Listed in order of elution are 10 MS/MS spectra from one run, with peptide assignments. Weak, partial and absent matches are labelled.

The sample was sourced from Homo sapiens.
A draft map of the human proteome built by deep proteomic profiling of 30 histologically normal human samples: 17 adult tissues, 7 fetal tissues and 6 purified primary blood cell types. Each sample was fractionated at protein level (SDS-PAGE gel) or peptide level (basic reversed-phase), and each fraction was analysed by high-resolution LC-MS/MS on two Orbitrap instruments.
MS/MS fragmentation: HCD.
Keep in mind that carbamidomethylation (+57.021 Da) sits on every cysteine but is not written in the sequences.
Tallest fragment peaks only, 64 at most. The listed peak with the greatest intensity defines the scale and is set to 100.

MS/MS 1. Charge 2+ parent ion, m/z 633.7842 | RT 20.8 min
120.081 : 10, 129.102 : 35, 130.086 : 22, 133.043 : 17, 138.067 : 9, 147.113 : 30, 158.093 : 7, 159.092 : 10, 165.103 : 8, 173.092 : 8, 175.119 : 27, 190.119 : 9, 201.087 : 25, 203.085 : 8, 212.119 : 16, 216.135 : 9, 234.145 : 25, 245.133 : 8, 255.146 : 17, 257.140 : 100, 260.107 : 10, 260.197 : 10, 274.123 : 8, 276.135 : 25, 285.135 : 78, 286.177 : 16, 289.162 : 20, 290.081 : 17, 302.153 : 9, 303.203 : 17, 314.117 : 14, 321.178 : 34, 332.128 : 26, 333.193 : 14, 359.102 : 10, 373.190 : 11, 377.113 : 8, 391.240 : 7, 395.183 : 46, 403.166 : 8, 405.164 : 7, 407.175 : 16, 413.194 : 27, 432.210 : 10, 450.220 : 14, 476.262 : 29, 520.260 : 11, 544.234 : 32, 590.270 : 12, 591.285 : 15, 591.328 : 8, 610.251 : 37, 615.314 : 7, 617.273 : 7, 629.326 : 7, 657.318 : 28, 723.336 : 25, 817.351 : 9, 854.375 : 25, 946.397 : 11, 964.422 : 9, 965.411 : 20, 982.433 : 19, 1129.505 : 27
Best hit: HFQMLCESSK
Estimated confidence: 0.99
Organism: Homo sapiens | Precursor neutral mass: 1265.554 Da
Fragment assignments:
120.081 : 10 = immonium F, 129.102 : 35 = y1-H2O, 130.086 : 22 = y1-NH3, 133.043 : 17 = immonium C(cam), 138.067 : 9 = none, 147.113 : 30 = y1, 158.093 : 7 = none, 159.092 : 10 = none, 165.103 : 8 = none, 173.092 : 8 = none, 175.119 : 27 = none, 190.119 : 9 = none, 201.087 : 25 = none, 203.085 : 8 = none, 212.119 : 16 = none, 216.135 : 9 = y2-H2O, 234.145 : 25 = y2, 245.133 : 8 = int. ML, 255.146 : 17 = none, 257.140 : 100 = a2, 260.107 : 10 = int. QM, 260.197 : 10 = none, 274.123 : 8 = int. LC, 276.135 : 25 = int. FQ, 285.135 : 78 = b2, 286.177 : 16 = none, 289.162 : 20 = none, 290.081 : 17 = int. CE, 302.153 : 9 = none, 303.203 : 17 = none, 314.117 : 14 = none, 321.178 : 34 = y3, 332.128 : 26 = none, 333.193 : 14 = none, 359.102 : 10 = int. CES-H2O, 373.190 : 11 = int. QML, 377.113 : 8 = int. CES, 391.240 : 7 = none, 395.183 : 46 = b3-H2O, 403.166 : 8 = int. LCE, 405.164 : 7 = int. MLC, 407.175 : 16 = int. FQM, 413.194 : 27 = b3, 432.210 : 10 = y4-H2O, 450.220 : 14 = y4, 476.262 : 29 = none, 520.260 : 11 = int. FQML, 544.234 : 32 = b4, 590.270 : 12 = none, 591.285 : 15 = none, 591.328 : 8 = none, 610.251 : 37 = y5, 615.314 : 7 = none, 617.273 : 7 = none, 629.326 : 7 = a5, 657.318 : 28 = b5, 723.336 : 25 = y6, 817.351 : 9 = b6, 854.375 : 25 = y7, 946.397 : 11 = b7, 964.422 : 9 = y8-H2O, 965.411 : 20 = y8-NH3, 982.433 : 19 = y8, 1129.505 : 27 = y9

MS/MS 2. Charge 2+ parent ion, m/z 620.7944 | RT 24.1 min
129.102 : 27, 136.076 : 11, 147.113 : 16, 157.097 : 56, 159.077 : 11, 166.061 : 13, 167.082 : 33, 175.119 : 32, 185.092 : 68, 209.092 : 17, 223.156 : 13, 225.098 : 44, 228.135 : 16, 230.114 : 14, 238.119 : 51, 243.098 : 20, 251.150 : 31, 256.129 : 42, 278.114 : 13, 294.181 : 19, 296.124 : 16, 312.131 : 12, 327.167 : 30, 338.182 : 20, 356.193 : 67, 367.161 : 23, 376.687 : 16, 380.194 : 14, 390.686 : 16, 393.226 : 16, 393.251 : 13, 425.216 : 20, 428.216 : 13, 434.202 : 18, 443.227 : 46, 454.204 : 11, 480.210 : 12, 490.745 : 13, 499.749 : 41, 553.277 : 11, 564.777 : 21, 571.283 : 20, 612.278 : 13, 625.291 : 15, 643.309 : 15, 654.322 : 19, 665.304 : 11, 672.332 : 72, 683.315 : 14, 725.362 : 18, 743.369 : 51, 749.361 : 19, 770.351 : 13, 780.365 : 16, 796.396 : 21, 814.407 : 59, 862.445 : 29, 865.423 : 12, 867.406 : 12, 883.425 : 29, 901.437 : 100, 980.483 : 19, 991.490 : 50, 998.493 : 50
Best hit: (ac)-AEPSAATQSHSI
Estimated confidence: 0.99
Organism: Homo sapiens | Precursor neutral mass: 1239.574 Da
Fragment assignments:
129.102 : 27 = none, 136.076 : 11 = none, 147.113 : 16 = none, 157.097 : 56 = int. PS-CO, 159.077 : 11 = int. SA, 166.061 : 13 = none, 167.082 : 33 = int. PS-H2O, 175.119 : 32 = none, 185.092 : 68 = int. PS, 209.092 : 17 = none, 223.156 : 13 = none, 225.098 : 44 = int. SH, 228.135 : 16 = none, 230.114 : 14 = int. TQ, 238.119 : 51 = int. PSA-H2O, 243.098 : 20 = b2, 251.150 : 31 = none, 256.129 : 42 = int. PSA, 278.114 : 13 = none, 294.181 : 19 = none, 296.124 : 16 = none, 312.131 : 12 = int. SHS, 327.167 : 30 = int. PSAA, 338.182 : 20 = y3-H2O, 356.193 : 67 = y3, 367.161 : 23 = none, 376.687 : 16 = none, 380.194 : 14 = none, 390.686 : 16 = none, 393.226 : 16 = none, 393.251 : 13 = none, 425.216 : 20 = y4-H2O, 428.216 : 13 = int. PSAAT, 434.202 : 18 = none, 443.227 : 46 = y4, 454.204 : 11 = int. TQSH, 480.210 : 12 = b5-H2O, 490.745 : 13 = y10-H2O^2, 499.749 : 41 = y10^2, 553.277 : 11 = y5-H2O, 564.777 : 21 = none, 571.283 : 20 = y5, 612.278 : 13 = p-NH3^2, 625.291 : 15 = none, 643.309 : 15 = none, 654.322 : 19 = y6-H2O, 665.304 : 11 = none, 672.332 : 72 = y6, 683.315 : 14 = none, 725.362 : 18 = y7-H2O, 743.369 : 51 = y7, 749.361 : 19 = none, 770.351 : 13 = none, 780.365 : 16 = none, 796.396 : 21 = y8-H2O, 814.407 : 59 = y8, 862.445 : 29 = none, 865.423 : 12 = none, 867.406 : 12 = none, 883.425 : 29 = y9-H2O, 901.437 : 100 = y9, 980.483 : 19 = y10-H2O, 991.490 : 50 = none, 998.493 : 50 = y10

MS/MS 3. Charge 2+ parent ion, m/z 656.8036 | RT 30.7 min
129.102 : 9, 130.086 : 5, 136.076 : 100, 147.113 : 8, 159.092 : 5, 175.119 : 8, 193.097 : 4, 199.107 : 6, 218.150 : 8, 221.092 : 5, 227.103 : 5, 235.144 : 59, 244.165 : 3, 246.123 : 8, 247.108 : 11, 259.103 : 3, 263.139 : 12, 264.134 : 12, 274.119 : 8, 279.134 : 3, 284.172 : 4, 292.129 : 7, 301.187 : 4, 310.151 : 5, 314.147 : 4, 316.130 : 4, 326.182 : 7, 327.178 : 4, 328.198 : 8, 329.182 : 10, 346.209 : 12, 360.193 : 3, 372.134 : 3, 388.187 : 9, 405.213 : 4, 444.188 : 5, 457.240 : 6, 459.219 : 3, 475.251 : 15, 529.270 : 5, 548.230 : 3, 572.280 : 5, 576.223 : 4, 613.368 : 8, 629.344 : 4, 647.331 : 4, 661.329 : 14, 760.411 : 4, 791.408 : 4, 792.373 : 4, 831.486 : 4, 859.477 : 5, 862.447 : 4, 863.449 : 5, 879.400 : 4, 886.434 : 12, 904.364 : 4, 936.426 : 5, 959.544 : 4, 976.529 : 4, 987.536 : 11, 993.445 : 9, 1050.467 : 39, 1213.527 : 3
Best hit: VYGGGSMWEQAK
Estimated confidence: 0.99
Organism: Homo sapiens | Precursor neutral mass: 1311.593 Da
Fragment assignments:
129.102 : 9 = y1-H2O, 130.086 : 5 = y1-NH3, 136.076 : 100 = immonium Y, 147.113 : 8 = y1, 159.092 : 5 = immonium W, 175.119 : 8 = none, 193.097 : 4 = int. YG-CO, 199.107 : 6 = none, 218.150 : 8 = y2, 221.092 : 5 = int. YG, 227.103 : 5 = none, 235.144 : 59 = a2, 244.165 : 3 = none, 246.123 : 8 = none, 247.108 : 11 = none, 259.103 : 3 = int. GGGS, 263.139 : 12 = b2, 264.134 : 12 = none, 274.119 : 8 = none, 279.134 : 3 = none, 284.172 : 4 = none, 292.129 : 7 = none, 301.187 : 4 = none, 310.151 : 5 = none, 314.147 : 4 = none, 316.130 : 4 = int. WE, 326.182 : 7 = none, 327.178 : 4 = none, 328.198 : 8 = y3-H2O, 329.182 : 10 = y3-NH3, 346.209 : 12 = y3, 360.193 : 3 = none, 372.134 : 3 = none, 388.187 : 9 = none, 405.213 : 4 = none, 444.188 : 5 = int. WEQ, 457.240 : 6 = y4-H2O, 459.219 : 3 = none, 475.251 : 15 = y4, 529.270 : 5 = none, 548.230 : 3 = none, 572.280 : 5 = none, 576.223 : 4 = none, 613.368 : 8 = none, 629.344 : 4 = none, 647.331 : 4 = none, 661.329 : 14 = y5, 760.411 : 4 = none, 791.408 : 4 = none, 792.373 : 4 = y6, 831.486 : 4 = none, 859.477 : 5 = none, 862.447 : 4 = none, 863.449 : 5 = none, 879.400 : 4 = y7, 886.434 : 12 = none, 904.364 : 4 = none, 936.426 : 5 = y8, 959.544 : 4 = none, 976.529 : 4 = none, 987.536 : 11 = none, 993.445 : 9 = y9, 1050.467 : 39 = y10, 1213.527 : 3 = y11

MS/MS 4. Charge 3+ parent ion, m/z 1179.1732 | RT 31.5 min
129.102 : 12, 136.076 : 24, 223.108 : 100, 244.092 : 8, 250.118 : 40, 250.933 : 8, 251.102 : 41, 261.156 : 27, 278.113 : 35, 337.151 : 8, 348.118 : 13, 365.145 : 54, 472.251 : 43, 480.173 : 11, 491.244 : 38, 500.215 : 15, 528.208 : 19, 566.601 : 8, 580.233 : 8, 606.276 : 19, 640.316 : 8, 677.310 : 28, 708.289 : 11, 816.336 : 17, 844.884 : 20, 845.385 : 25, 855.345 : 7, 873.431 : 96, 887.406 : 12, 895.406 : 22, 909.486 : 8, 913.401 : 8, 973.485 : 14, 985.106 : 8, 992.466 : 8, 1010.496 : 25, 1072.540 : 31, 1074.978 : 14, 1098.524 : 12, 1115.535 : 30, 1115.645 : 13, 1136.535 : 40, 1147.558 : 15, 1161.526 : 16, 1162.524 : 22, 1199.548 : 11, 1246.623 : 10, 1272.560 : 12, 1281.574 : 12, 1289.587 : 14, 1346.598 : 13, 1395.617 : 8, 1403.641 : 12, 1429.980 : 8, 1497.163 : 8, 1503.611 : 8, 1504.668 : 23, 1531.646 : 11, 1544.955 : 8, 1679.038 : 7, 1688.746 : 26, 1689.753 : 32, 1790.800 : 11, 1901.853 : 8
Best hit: SYNYSDLDQSNVTEETPEGEEHHPVADTENK at M+1
Estimated confidence: 0.70
Other candidates: SYNYSDLDQSN(deam)VTEETPEGEEHHPVADTENK, 0.10; SYNYSDLDQ(deam)SNVTEETPEGEEHHPVADTENK, 0.05
Organism: Homo sapiens | Precursor neutral mass: 3534.498 Da (M+1 peak)
Fragment assignments, assuming the first:
129.102 : 12 = y1-H2O, 136.076 : 24 = immonium Y, 223.108 : 100 = a2, 244.092 : 8 = int. DQ, 250.118 : 40 = int. YN-CO, 250.933 : 8 = none, 251.102 : 41 = b2, 261.156 : 27 = y2, 278.113 : 35 = int. YN, 337.151 : 8 = a3, 348.118 : 13 = b3-NH3, 365.145 : 54 = b3, 472.251 : 43 = none, 480.173 : 11 = int. NYSD, 491.244 : 38 = y4, 500.215 : 15 = a4, 528.208 : 19 = b4, 566.601 : 8 = none, 580.233 : 8 = none, 606.276 : 19 = y5, 640.316 : 8 = none, 677.310 : 28 = y6, 708.289 : 11 = none, 816.336 : 17 = none, 844.884 : 20 = y15^2, 845.385 : 25 = y15^2 iso1, 855.345 : 7 = none, 873.431 : 96 = y8, 887.406 : 12 = none, 895.406 : 22 = y16^2, 909.486 : 8 = none, 913.401 : 8 = none, 973.485 : 14 = none, 985.106 : 8 = none, 992.466 : 8 = y9-H2O, 1010.496 : 25 = y9, 1072.540 : 31 = none, 1074.978 : 14 = y19^2, 1098.524 : 12 = none, 1115.535 : 30 = none, 1115.645 : 13 = none, 1136.535 : 40 = none, 1147.558 : 15 = y10, 1161.526 : 16 = none, 1162.524 : 22 = none, 1199.548 : 11 = none, 1246.623 : 10 = none, 1272.560 : 12 = none, 1281.574 : 12 = none, 1289.587 : 14 = none, 1346.598 : 13 = y24^2, 1395.617 : 8 = none, 1403.641 : 12 = none, 1429.980 : 8 = none, 1497.163 : 8 = none, 1503.611 : 8 = none, 1504.668 : 23 = none, 1531.646 : 11 = none, 1544.955 : 8 = none, 1679.038 : 7 = none, 1688.746 : 26 = y15, 1689.753 : 32 = y15 iso1, 1790.800 : 11 = none, 1901.853 : 8 = none

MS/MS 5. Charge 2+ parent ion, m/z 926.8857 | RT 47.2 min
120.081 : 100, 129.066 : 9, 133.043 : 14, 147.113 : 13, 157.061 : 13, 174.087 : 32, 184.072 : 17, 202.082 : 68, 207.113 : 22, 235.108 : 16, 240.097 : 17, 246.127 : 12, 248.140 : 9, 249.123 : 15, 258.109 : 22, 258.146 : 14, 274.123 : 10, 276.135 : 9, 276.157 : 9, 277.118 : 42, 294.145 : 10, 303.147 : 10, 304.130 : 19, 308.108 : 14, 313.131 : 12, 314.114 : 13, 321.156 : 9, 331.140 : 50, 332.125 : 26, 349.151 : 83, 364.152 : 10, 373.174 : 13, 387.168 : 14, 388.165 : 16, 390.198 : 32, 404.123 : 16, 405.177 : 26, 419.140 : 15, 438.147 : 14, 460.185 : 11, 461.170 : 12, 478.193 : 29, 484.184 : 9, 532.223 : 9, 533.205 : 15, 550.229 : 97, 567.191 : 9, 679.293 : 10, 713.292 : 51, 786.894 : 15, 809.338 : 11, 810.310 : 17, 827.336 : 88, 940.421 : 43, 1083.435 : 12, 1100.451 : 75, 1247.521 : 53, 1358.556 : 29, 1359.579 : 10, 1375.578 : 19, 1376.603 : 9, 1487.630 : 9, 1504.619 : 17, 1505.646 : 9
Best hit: NSFEQFCINYCNEK
Estimated confidence: 0.99
Precursor neutral mass: 1851.757 Da
Fragment assignments:
120.081 : 100 = immonium F, 129.066 : 9 = none, 133.043 : 14 = immonium C(cam), 147.113 : 13 = y1, 157.061 : 13 = none, 174.087 : 32 = a2, 184.072 : 17 = b2-H2O, 202.082 : 68 = b2, 207.113 : 22 = int. SF-CO, 235.108 : 16 = int. SF, 240.097 : 17 = int. EQ-H2O, 246.127 : 12 = int. CI-CO, 248.140 : 9 = int. QF-CO, 249.123 : 15 = int. FE-CO, 258.109 : 22 = int. EQ, 258.146 : 14 = y2-H2O, 274.123 : 10 = int. CI, 276.135 : 9 = int. QF, 276.157 : 9 = y2, 277.118 : 42 = int. FE, 294.145 : 10 = none, 303.147 : 10 = none, 304.130 : 19 = none, 308.108 : 14 = int. FC, 313.131 : 12 = none, 314.114 : 13 = none, 321.156 : 9 = a3, 331.140 : 50 = b3-H2O, 332.125 : 26 = b3-NH3, 349.151 : 83 = b3, 364.152 : 10 = int. SFE, 373.174 : 13 = y3-NH3, 387.168 : 14 = int. FEQ-H2O, 388.165 : 16 = int. CIN, 390.198 : 32 = y3, 404.123 : 16 = int. CNE, 405.177 : 26 = int. FEQ, 419.140 : 15 = none, 438.147 : 14 = int. NYC, 460.185 : 11 = b4-H2O, 461.170 : 12 = b4-NH3, 478.193 : 29 = b4, 484.184 : 9 = none, 532.223 : 9 = y4-H2O, 533.205 : 15 = y4-NH3, 550.229 : 97 = y4, 567.191 : 9 = int. YCNE, 679.293 : 10 = y10-H2O^2, 713.292 : 51 = y5, 786.894 : 15 = none, 809.338 : 11 = none, 810.310 : 17 = y6-NH3, 827.336 : 88 = y6, 940.421 : 43 = y7, 1083.435 : 12 = none, 1100.451 : 75 = y8, 1247.521 : 53 = y9, 1358.556 : 29 = y10-NH3, 1359.579 : 10 = none, 1375.578 : 19 = y10, 1376.603 : 9 = none, 1487.630 : 9 = none, 1504.619 : 17 = y11, 1505.646 : 9 = none

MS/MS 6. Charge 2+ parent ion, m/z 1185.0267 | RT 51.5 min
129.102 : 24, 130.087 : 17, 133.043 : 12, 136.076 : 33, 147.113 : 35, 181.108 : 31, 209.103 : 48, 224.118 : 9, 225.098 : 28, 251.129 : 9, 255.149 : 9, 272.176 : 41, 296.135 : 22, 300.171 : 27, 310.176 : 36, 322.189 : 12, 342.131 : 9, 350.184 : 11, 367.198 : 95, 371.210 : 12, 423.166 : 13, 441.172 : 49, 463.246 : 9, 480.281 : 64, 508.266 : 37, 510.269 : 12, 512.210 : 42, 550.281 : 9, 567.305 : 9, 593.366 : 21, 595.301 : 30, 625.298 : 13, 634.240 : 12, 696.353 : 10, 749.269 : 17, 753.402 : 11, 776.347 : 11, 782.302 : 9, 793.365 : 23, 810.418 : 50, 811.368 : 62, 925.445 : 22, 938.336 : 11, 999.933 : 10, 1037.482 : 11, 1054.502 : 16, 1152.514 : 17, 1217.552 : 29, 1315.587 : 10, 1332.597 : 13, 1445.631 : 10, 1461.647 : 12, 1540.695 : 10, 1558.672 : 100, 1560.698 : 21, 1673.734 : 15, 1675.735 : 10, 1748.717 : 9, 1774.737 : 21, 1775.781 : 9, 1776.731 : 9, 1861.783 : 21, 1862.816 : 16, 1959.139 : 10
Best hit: WLAHSTDPEDYEDGCILGYK
Estimated confidence: 0.99
Organism: Homo sapiens | Precursor neutral mass: 2368.039 Da
Fragment assignments:
129.102 : 24 = y1-H2O, 130.087 : 17 = y1-NH3, 133.043 : 12 = immonium C(cam), 136.076 : 33 = immonium Y, 147.113 : 35 = y1, 181.108 : 31 = int. AH-CO, 209.103 : 48 = int. AH, 224.118 : 9 = none, 225.098 : 28 = int. HS, 251.129 : 9 = none, 255.149 : 9 = none, 272.176 : 41 = a2, 296.135 : 22 = int. AHS, 300.171 : 27 = b2, 310.176 : 36 = y2, 322.189 : 12 = int. LAH, 342.131 : 9 = int. DPE, 350.184 : 11 = none, 367.198 : 95 = y3, 371.210 : 12 = b3, 423.166 : 13 = none, 441.172 : 49 = int. HSTD, 463.246 : 9 = none, 480.281 : 64 = y4, 508.266 : 37 = b4, 510.269 : 12 = none, 512.210 : 42 = none, 550.281 : 9 = none, 567.305 : 9 = a5, 593.366 : 21 = y5, 595.301 : 30 = b5, 625.298 : 13 = none, 634.240 : 12 = int. PEDYE, 696.353 : 10 = b6, 749.269 : 17 = none, 753.402 : 11 = y6, 776.347 : 11 = none, 782.302 : 9 = none, 793.365 : 23 = b7-H2O, 810.418 : 50 = y7, 811.368 : 62 = b7, 925.445 : 22 = y8, 938.336 : 11 = none, 999.933 : 10 = y17^2, 1037.482 : 11 = b9, 1054.502 : 16 = y9, 1152.514 : 17 = b10, 1217.552 : 29 = y10, 1315.587 : 10 = none, 1332.597 : 13 = y11, 1445.631 : 10 = none, 1461.647 : 12 = none, 1540.695 : 10 = none, 1558.672 : 100 = y13, 1560.698 : 21 = none, 1673.734 : 15 = none, 1675.735 : 10 = none, 1748.717 : 9 = none, 1774.737 : 21 = y15, 1775.781 : 9 = none, 1776.731 : 9 = none, 1861.783 : 21 = y16, 1862.816 : 16 = none, 1959.139 : 10 = none

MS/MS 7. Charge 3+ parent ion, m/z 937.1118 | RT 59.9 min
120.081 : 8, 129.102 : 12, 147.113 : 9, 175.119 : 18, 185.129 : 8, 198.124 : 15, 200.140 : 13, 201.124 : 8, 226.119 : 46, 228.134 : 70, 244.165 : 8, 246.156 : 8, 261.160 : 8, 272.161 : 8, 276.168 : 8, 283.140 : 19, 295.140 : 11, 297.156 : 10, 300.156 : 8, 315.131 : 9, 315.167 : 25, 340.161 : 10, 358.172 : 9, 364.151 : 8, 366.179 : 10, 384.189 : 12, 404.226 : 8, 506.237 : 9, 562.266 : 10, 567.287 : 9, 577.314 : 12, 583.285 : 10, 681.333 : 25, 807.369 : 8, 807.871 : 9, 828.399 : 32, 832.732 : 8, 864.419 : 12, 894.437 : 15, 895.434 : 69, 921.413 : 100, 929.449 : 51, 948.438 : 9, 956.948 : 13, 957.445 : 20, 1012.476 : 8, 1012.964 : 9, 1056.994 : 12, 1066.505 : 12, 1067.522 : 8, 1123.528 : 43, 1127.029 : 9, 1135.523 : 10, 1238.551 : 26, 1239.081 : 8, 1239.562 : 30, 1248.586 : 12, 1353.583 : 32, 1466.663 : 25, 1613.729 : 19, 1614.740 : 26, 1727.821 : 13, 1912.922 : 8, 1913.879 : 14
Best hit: (carb)-ALSPQGTAQGELFLDDGHTFNYQTR
Estimated confidence: 0.99
Organism: Homo sapiens | Precursor neutral mass: 2808.314 Da
Fragment assignments:
120.081 : 8 = immonium F, 129.102 : 12 = none, 147.113 : 9 = none, 175.119 : 18 = y1, 185.129 : 8 = none, 198.124 : 15 = int. PQ-CO, 200.140 : 13 = a2, 201.124 : 8 = int. LS, 226.119 : 46 = int. PQ, 228.134 : 70 = b2, 244.165 : 8 = none, 246.156 : 8 = none, 261.160 : 8 = int. LF, 272.161 : 8 = none, 276.168 : 8 = y2, 283.140 : 19 = int. PQG, 295.140 : 11 = none, 297.156 : 10 = b3-H2O, 300.156 : 8 = int. GEL, 315.131 : 9 = int. QGE, 315.167 : 25 = b3, 340.161 : 10 = none, 358.172 : 9 = int. QGTA, 364.151 : 8 = none, 366.179 : 10 = none, 384.189 : 12 = int. PQGT, 404.226 : 8 = y3, 506.237 : 9 = none, 562.266 : 10 = y9^2, 567.287 : 9 = y4, 577.314 : 12 = none, 583.285 : 10 = int. PQGTAQ, 681.333 : 25 = y5, 807.369 : 8 = y13^2, 807.871 : 9 = y13^2 iso1, 828.399 : 32 = y6, 832.732 : 8 = none, 864.419 : 12 = none, 894.437 : 15 = none, 895.434 : 69 = none, 921.413 : 100 = none, 929.449 : 51 = y7, 948.438 : 9 = y16-NH3^2, 956.948 : 13 = y16^2, 957.445 : 20 = y16^2 iso1, 1012.476 : 8 = none, 1012.964 : 9 = none, 1056.994 : 12 = none, 1066.505 : 12 = y8, 1067.522 : 8 = none, 1123.528 : 43 = y9, 1127.029 : 9 = none, 1135.523 : 10 = y20^2, 1238.551 : 26 = y10, 1239.081 : 8 = y22-H2O^2, 1239.562 : 30 = y22-NH3^2, 1248.586 : 12 = none, 1353.583 : 32 = y11, 1466.663 : 25 = y12, 1613.729 : 19 = y13, 1614.740 : 26 = y13 iso1, 1727.821 : 13 = none, 1912.922 : 8 = none, 1913.879 : 14 = none

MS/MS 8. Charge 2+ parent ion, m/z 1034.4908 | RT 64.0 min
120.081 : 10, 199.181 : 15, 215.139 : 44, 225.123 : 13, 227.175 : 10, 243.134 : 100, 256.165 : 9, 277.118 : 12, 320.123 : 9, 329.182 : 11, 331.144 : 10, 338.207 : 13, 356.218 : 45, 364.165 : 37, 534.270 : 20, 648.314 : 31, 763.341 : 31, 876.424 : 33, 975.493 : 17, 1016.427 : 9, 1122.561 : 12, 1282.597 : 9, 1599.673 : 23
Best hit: ELLISDDCFVLDNGLCGK
Estimated confidence: 0.99
Organism: Homo sapiens | Precursor neutral mass: 2066.967 Da
Fragment assignments:
120.081 : 10 = immonium F, 199.181 : 15 = int. LL-CO, 215.139 : 44 = a2, 225.123 : 13 = b2-H2O, 227.175 : 10 = int. LL, 243.134 : 100 = b2, 256.165 : 9 = none, 277.118 : 12 = none, 320.123 : 9 = none, 329.182 : 11 = none, 331.144 : 10 = int. GLC, 338.207 : 13 = b3-H2O, 356.218 : 45 = b3, 364.165 : 37 = y3, 534.270 : 20 = y5, 648.314 : 31 = y6, 763.341 : 31 = y7, 876.424 : 33 = y8, 975.493 : 17 = y9, 1016.427 : 9 = none, 1122.561 : 12 = y10, 1282.597 : 9 = y11, 1599.673 : 23 = y14

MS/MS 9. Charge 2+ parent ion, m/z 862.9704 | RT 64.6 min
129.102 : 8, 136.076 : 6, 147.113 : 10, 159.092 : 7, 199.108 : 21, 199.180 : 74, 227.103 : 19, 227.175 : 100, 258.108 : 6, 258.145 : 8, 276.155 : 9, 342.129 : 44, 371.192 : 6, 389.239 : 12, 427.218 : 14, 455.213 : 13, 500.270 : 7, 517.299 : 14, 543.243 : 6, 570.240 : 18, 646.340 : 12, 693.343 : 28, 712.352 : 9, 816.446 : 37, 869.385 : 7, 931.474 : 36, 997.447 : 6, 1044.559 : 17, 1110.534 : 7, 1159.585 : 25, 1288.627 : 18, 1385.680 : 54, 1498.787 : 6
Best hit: ILLPEDIN(deam)GLEQLEK
Estimated confidence: 0.99
Organism: Homo sapiens | Precursor neutral mass: 1723.926 Da
Fragment assignments:
129.102 : 8 = y1-H2O, 136.076 : 6 = none, 147.113 : 10 = y1, 159.092 : 7 = none, 199.108 : 21 = int. PE-CO, 199.180 : 74 = a2, 227.103 : 19 = int. PE, 227.175 : 100 = b2, 258.108 : 6 = int. EQ, 258.145 : 8 = y2-H2O, 276.155 : 9 = y2, 342.129 : 44 = int. PED, 371.192 : 6 = int. LEQ, 389.239 : 12 = y3, 427.218 : 14 = none, 455.213 : 13 = int. LPED, 500.270 : 7 = y4-NH3, 517.299 : 14 = y4, 543.243 : 6 = none, 570.240 : 18 = int. PEDIN(deam), 646.340 : 12 = y5, 693.343 : 28 = y12^2, 712.352 : 9 = none, 816.446 : 37 = y7, 869.385 : 7 = none, 931.474 : 36 = y8, 997.447 : 6 = none, 1044.559 : 17 = y9, 1110.534 : 7 = none, 1159.585 : 25 = y10, 1288.627 : 18 = y11, 1385.680 : 54 = y12, 1498.787 : 6 = none

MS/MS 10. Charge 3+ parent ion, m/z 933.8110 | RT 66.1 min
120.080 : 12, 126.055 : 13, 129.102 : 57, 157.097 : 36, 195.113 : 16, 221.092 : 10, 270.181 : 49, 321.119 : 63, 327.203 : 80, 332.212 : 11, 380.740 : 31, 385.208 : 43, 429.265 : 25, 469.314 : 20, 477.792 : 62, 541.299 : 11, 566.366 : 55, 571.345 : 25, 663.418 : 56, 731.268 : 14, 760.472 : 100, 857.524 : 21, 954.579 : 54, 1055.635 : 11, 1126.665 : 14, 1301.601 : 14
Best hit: (carb)-LLGVDLGSMDEEEEIATPPPPPPPKK
Estimated confidence: 0.90
Organism: Homo sapiens | Precursor neutral mass: 2798.411 Da
Fragment assignments:
120.080 : 12 = none, 126.055 : 13 = none, 129.102 : 57 = a1, 157.097 : 36 = b1, 195.113 : 16 = int. PP, 221.092 : 10 = none, 270.181 : 49 = b2, 321.119 : 63 = none, 327.203 : 80 = b3, 332.212 : 11 = y6^2, 380.740 : 31 = y7^2, 385.208 : 43 = int. LGVD, 429.265 : 25 = y8^2, 469.314 : 20 = y4, 477.792 : 62 = y9^2, 541.299 : 11 = b5, 566.366 : 55 = y5, 571.345 : 25 = none, 663.418 : 56 = y6, 731.268 : 14 = none, 760.472 : 100 = y7, 857.524 : 21 = y8, 954.579 : 54 = y9, 1055.635 : 11 = none, 1126.665 : 14 = y11, 1301.601 : 14 = none